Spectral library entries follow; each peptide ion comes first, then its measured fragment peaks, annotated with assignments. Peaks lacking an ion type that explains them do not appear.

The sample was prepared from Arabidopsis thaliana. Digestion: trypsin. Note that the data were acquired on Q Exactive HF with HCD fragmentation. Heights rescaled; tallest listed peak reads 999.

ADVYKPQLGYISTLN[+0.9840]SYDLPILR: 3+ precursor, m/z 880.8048
* (183.150 107) (int LP-CO)
* (187.072 32) (b2)
* (187.144 85) (int TL-CO)
* (201.124 39) (int IS)
* (211.145 121) (int LP)
* (215.141 41) (int TL)
* (226.120 125) (int PQ)
* (263.139 28) (int VY)
* (271.175 79) (y2-NH3)
* (286.140 285) (b3)
* (288.203 75) (y2)
* (292.166 102) (int YK)
* (324.230 46) (int LPI)
* (334.178 25) (int LGY)
* (339.203 99) (int PQL)
* (396.222 36) (int PQLG)
* (421.208 39) (a4)
* (449.201 38) (b4)
* (481.313 154) (y4-NH3)
* (498.341 500) (y4)
* (559.289 130) (b5-H2O)
* (577.298 29) (b5)
* (594.398 39) (y5-NH3)
* (611.424 999) (y5)
* (672.372 51) (int PQLGYI)
* (726.456 318) (y6)
* (889.514 224) (y7)
* (915.494 42) (b8)
* (958.550 31) (y8-H2O)
* (972.516 281) (b9)
* (976.548 477) (y8)
* (1073.565 118) (y9-H2O)
* (1091.577 639) (y9)
* (1118.546 29) (b10-NH3)
* (1135.583 331) (b10)
* (1204.657 209) (y10)
* (1248.671 32) (b11)
* (1305.711 105) (y11)
* (1374.728 33) (y12-H2O)
* (1375.729 35) (y12-NH3)
* (1392.748 210) (y12)
Probability correct: 99%

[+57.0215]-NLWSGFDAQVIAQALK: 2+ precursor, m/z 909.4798
* (129.102 28) (y1-H2O)
* (130.087 17) (y1-NH3)
* (144.077 244) (a1)
* (147.113 30) (y1)
* (159.092 271) (Imm-W)
* (172.072 239) (b1)
* (200.104 61) (int AQ)
* (200.138 19) (int QV-CO)
* (228.135 22) (int QV)
* (257.161 999) (a2)
* (260.197 33) (y2)
* (268.129 20) (b2-NH3)
* (271.139 74) (int AQA)
* (274.118 27) (int WS)
* (285.156 458) (b2)
* (299.171 20) (int AQV)
* (313.185 20) (int IAQ)
* (315.130 68) (int DAQ)
* (331.234 68) (y3)
* (384.224 56) (int IAQA)
* (412.253 22) (int AQVI)
* (414.196 64) (int DAQV)
* (442.267 55) (y4-NH3)
* (454.209 70) (b3-NH3)
* (459.293 67) (y4)
* (471.237 48) (b3)
* (530.329 208) (y5)
* (643.413 132) (y6)
* (742.480 51) (y7)
* (870.543 20) (y8)
* (941.585 118) (y9)
* (1056.602 120) (y10)
* (1203.661 17) (y11)
* (1260.695 59) (y12)
* (1347.724 89) (y13)
* (1533.814 27) (y14)
Probability correct: 85%

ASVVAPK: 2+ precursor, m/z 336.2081
* (60.045 91) (Imm-S)
* (70.066 134) (Imm-P)
* (72.082 759) (Imm-V)
* (84.082 112) (Imm-K-NH3)
* (101.108 20) (Imm-K)
* (129.103 141) (y1-H2O)
* (130.087 24) (y1-NH3)
* (131.082 327) (a2)
* (141.066 26) (b2-H2O)
* (141.103 29) (int AP-CO)
* (147.113 137) (y1)
* (159.077 150) (b2)
* (159.113 190) (int SV-CO)
* (169.096 64) (int AP)
* (171.149 97) (int VV-CO)
* (187.108 81) (int SV)
* (199.145 80) (int VV)
* (226.155 146) (y2-H2O)
* (240.134 68) (b3-H2O)
* (244.166 999) (y2)
* (286.175 69) (int SVV)
* (315.204 290) (y3)
* (414.273 209) (y4)
* (513.340 34) (y5)
* (600.373 22) (y6)
Probability correct: 99%